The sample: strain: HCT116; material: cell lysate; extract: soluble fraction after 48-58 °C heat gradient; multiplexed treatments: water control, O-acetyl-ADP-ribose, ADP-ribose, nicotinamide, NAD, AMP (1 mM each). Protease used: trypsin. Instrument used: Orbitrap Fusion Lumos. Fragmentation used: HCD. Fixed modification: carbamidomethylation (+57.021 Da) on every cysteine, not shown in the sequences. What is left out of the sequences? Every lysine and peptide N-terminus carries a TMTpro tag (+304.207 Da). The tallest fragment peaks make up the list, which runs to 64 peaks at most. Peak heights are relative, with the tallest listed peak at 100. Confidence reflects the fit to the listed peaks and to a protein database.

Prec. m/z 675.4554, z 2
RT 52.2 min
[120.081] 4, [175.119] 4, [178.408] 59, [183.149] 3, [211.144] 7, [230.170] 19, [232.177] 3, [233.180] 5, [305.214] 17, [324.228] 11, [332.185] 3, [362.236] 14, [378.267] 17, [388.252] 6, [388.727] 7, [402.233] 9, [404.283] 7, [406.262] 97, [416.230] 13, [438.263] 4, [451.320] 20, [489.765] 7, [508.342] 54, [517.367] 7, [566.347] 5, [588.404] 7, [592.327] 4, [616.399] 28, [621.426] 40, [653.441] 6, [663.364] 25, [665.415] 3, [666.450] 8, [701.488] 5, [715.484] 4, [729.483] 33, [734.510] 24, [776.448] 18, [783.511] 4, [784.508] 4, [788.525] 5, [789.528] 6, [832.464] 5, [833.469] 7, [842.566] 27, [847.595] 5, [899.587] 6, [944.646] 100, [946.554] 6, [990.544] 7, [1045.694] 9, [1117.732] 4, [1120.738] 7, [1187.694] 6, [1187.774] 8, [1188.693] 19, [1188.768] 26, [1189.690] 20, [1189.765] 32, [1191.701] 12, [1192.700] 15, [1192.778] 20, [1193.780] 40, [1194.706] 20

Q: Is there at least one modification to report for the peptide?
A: Negative.

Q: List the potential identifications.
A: TPLLLGK
Estimated confidence: 99%
Next best: none in contention

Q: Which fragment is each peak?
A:
- 183.149: internal PL-CO
- 211.144: internal PL
- 305.214: tag ion
- 324.228: internal PLL
- 378.267: a1
- 406.262: b1
- 451.320: y1
- 508.342: y2
- 588.404: a3
- 616.399: b3
- 621.426: y3
- 666.450: prec-H2O^2
- 701.488: a4
- 729.483: b4
- 734.510: y4
- 842.566: b5
- 847.595: y5
- 899.587: b6
- 944.646: y6

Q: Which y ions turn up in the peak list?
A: y1, y2, y3, y4, y5 and y6.

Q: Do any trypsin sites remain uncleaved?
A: The peptide contains none.

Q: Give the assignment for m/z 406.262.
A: Peak m/z 406.262 -> b1: the first residue (T), charge 1+.

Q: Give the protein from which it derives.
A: Malate dehydrogenase, mitochondrial (MDH2, P40926), residues 290 to 296.